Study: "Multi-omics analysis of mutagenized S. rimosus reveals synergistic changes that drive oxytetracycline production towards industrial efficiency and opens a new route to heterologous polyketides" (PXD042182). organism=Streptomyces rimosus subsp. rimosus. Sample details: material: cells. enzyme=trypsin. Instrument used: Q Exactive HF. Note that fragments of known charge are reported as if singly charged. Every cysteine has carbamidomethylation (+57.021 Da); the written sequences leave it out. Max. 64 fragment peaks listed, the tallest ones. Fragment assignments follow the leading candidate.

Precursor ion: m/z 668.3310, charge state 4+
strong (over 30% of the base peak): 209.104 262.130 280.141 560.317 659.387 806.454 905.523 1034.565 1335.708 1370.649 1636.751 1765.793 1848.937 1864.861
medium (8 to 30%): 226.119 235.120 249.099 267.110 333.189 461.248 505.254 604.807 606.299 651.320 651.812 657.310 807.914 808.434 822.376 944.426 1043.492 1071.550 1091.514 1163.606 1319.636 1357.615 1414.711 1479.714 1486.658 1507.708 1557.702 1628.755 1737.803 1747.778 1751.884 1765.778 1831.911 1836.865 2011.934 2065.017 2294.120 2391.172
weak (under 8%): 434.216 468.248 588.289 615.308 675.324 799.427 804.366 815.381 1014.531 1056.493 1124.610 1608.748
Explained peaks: b17 at 1765.793, y7 at 806.454, y5 at 560.317, b2 at 209.104, y9 at 1034.565, y16 at 1848.937, y6 at 659.387, y8 at 905.523, b18 at 1864.861, b14 at 1370.649, b16 at 1636.751, b3-H2O at 262.130, b3 at 280.141, b15 at 1507.708, b9 at 822.376, y4 at 461.248, y10 at 1163.606, int. HE at 267.110, y22 at 2391.172, b17-H2O at 1747.778, int. HE-H2O at 249.099, y15 at 1751.884, b6 at 505.254, b19 at 2011.934, y16-NH3 at 1831.911, y21 at 2294.120, y3 at 333.189, a18 at 1836.865, a17 at 1737.803, a15 at 1479.714, int. PH at 235.120, y18 at 2065.017, y14++ at 807.914, b7 at 606.299, int. APG at 226.119, y12 at 1414.711, b5 at 434.216, b9-H2O at 804.366, b11 at 1056.493, b7-H2O at 588.289, a16 at 1608.748, b8-H2O at 675.324
Sequence: HAAPGATSEPHSLNHEEVFVVQTGR
P(correct): 99%
Cleavages seen: 19 of 24; Organism: Streptomyces rimosus; Precursor neutral mass: 2669.295 Da; Termini: one end was not made by the enzyme